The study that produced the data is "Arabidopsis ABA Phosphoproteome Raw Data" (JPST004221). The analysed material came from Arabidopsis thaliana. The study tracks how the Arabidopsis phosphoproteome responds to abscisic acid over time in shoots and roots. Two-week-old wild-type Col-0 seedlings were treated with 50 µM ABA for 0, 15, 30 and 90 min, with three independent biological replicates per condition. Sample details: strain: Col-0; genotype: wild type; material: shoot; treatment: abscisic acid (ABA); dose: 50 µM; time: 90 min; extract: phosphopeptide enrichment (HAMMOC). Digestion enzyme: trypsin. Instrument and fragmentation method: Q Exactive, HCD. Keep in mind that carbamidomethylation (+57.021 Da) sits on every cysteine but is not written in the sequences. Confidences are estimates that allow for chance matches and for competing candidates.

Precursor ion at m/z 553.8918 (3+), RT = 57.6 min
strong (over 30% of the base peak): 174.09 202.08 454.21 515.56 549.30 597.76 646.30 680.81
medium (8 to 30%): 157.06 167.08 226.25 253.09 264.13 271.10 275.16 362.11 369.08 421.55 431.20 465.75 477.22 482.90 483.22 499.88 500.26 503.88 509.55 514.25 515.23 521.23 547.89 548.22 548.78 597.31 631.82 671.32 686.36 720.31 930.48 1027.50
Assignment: NSS[Phospho]PPS[Phospho]PFHPAAYK - 0.98
Mods: phosphorylation on S3 and phosphorylation on S6
Molecular formula: C69H100N18O26P2
Calculated mass: 1658.6531 Da
Explained intensity: 53%
Precursor neutral mass: 1658.654 Da
Peak identities: y11^2 = 646.30 | y5 = 549.30 | a2 = 174.09 | b2 = 202.08 | y12-98^2 = 680.81 | y11^3 = 431.20 | y11-98^2 = 597.31 | y10-98^2 = 548.78 | y8^2 = 465.75 | b3-98 = 271.10 | b3 = 369.08 | y8 = 930.48 | y6 = 686.36 | precursor-98^3 = 521.23 | y9-98^2 = 500.26 | precursor-17^3 = 548.22 | precursor-18^3 = 547.89 | y5^2 = 275.16 | S[Phospho]PP internal = 362.11